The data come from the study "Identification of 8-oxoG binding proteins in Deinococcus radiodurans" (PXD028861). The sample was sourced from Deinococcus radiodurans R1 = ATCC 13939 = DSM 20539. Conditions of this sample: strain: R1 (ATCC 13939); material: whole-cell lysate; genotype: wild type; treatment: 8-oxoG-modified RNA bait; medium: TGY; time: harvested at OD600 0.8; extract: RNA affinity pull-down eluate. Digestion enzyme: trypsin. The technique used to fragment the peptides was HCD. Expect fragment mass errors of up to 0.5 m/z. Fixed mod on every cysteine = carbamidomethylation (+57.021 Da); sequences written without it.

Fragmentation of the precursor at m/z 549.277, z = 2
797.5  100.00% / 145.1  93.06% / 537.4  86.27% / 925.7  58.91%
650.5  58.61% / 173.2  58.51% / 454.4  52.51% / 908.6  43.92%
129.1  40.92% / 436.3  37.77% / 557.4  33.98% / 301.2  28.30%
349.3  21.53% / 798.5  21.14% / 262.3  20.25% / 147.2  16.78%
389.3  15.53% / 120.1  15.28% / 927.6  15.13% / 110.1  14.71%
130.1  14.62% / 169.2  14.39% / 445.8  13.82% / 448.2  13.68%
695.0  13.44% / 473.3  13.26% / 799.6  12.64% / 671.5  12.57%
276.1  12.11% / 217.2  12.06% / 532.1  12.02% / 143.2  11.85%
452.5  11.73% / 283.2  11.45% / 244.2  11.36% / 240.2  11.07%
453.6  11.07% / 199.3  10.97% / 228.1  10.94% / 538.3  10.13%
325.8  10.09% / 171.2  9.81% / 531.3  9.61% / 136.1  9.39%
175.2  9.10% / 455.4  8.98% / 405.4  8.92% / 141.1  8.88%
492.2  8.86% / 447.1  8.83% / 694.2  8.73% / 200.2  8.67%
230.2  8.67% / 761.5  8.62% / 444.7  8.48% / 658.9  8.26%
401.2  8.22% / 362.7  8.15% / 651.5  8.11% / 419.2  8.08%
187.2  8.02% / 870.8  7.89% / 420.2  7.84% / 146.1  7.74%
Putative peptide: TAQFITSSDK (confidence 0.99)
Mods: none
Theoretical neutral mass: 1096.5401 Da
Source protein: Tellurium resistance protein TerB (TerB) putative (DR_2220, Q9RSA6)
Position in protein: 56-65
Taxon: Deinococcus radiodurans
Precursor neutral mass: 1096.539 Da
Peaks accounted for:
mz,ion
120.1,imm F
129.1,y1-H2O
145.1,a2
147.2,y1
173.2,b2
244.2,y2-H2O
262.3,y2
283.2,b3-H2O
301.2,b3
325.8,y6^2
349.3,y3
436.3,y4
448.2,b4
537.4,y5
538.3,y5 isotope
650.5,y6
651.5,y6 isotope
797.5,y7
798.5,y7 isotope
925.7,y8